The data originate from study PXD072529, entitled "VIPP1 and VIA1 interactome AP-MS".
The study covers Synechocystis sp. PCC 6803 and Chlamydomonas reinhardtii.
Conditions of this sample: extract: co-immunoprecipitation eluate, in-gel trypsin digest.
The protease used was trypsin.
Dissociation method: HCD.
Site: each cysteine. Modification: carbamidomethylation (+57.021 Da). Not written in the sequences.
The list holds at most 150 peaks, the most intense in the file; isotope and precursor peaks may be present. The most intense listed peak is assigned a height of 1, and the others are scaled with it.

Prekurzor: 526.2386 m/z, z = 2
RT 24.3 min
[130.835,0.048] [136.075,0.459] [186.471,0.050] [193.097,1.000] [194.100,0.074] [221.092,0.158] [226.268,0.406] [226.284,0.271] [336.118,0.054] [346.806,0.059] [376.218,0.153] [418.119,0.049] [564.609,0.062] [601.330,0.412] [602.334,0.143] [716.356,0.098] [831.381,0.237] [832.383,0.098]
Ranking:
1) GYDDPQTQK	near certain
Mods: none
Molecular formula: C44H66N12O18
Precursor error: +0.8 ppm
Share of listed intensity explained: 75%
Backbone bonds with an ion: 4 of 8
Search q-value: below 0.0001
Protein match: Uncharacterized protein (CHLRE_09g393200v5, A0A2K3DDD4)
Residues: 114-122
Measured neutral mass: 1050.463 Da
Order not shown by the fragments: G1-Y2, P5-Q6, T7-K9
Ion assignments:
- 136.075: immonium Y
- 193.097: a2
- 194.100: a2 M+1
- 221.092: b2
- 336.118: b3
- 376.218: y3
- 601.330: y5
- 602.334: y5 M+1
- 716.356: y6
- 831.381: y7
- 832.383: y7 M+1